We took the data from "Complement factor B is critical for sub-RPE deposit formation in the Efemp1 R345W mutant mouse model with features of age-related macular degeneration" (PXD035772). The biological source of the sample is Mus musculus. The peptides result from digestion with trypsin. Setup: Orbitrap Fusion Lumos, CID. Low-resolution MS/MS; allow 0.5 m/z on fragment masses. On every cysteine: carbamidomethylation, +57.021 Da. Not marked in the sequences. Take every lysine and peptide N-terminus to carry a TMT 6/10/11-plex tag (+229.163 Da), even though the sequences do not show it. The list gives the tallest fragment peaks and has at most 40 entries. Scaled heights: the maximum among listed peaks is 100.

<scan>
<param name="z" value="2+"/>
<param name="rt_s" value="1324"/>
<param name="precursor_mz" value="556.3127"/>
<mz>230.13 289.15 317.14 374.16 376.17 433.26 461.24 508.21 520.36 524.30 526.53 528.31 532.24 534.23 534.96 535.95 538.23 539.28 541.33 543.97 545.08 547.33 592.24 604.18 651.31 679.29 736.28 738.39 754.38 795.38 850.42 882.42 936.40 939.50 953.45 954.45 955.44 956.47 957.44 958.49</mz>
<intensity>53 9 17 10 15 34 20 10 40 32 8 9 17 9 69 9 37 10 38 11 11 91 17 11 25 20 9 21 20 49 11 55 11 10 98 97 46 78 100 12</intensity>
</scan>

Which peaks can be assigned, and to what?
- 376.17: y1 +K
- 520.36: y3 +SG
- 651.31: y4 +M
- 738.39: y5 +S
- 795.38: y6 +G
- 317.14: b1 +S
- 374.16: b2 +G
- 461.24: b3 +S
- 592.24: b4 +M
- 679.29: b5 +S
- 736.28: b6 +G
- 289.15: a1
- 433.26: y2 or a3
- 547.33: p-H2O^2+

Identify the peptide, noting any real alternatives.
* SGSMSGK | high, 99%

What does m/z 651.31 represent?
You are looking at y4 at m/z 651.31, which corresponds to the last 4 residues (MSGK), charge 1+.